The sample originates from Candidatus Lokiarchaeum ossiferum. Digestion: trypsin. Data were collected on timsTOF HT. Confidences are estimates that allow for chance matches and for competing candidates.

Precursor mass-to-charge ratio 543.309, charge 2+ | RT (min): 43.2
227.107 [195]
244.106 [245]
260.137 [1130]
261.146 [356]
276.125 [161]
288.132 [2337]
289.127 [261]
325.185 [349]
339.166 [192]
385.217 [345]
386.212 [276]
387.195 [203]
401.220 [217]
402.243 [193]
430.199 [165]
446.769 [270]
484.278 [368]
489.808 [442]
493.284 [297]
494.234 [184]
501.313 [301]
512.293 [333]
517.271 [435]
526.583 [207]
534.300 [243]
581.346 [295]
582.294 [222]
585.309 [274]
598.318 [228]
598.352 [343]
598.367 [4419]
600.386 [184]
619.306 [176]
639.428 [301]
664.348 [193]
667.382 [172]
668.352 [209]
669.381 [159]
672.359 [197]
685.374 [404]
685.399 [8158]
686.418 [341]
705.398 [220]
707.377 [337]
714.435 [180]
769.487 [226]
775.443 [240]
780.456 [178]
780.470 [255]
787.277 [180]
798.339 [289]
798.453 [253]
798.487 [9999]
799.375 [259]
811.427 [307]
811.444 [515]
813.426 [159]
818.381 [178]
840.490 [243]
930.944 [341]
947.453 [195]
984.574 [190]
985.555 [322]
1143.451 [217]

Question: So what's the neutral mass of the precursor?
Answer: Neutral mass = 2 × (m/z − 1.00728) = 1084.603 Da.

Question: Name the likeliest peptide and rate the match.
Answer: TWLSPVQVR
ID confidence: secure
Alternative assignments: none

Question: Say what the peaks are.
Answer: y(3) = 402.24, y(4) = 501.31, y(5) = 598.37, y(6) = 685.40, y(7) = 798.49, y(8) = 984.57, b(2) = 288.13, b(3) = 401.22, b(5) = 585.31, y(3)-NH3 = 385.22, y(5)-NH3 = 581.35, y(6)-H2O = 667.38, y(7)-H2O = 780.47, y(8)-NH3++ = 484.28, a(2) = 260.14, precursor-H2O++ = 534.30, int. PVQ = 325.19